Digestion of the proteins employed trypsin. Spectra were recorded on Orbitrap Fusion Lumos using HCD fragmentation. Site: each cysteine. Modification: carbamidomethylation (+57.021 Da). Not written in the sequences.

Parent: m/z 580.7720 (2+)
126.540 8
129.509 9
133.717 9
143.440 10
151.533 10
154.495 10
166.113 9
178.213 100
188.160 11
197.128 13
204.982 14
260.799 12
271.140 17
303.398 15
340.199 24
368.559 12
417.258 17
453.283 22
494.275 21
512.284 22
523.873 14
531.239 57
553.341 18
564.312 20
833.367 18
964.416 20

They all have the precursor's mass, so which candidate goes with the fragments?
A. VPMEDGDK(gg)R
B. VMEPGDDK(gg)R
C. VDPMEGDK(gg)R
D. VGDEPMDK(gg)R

Option A. b and y ion matches: 5 for A, 2 for B, 2 for C and 2 for D.

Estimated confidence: confident
Fragment assignments:
mz,ion
531.239,y8++
964.416,y7
833.367,y6
417.258,y2
197.128,b2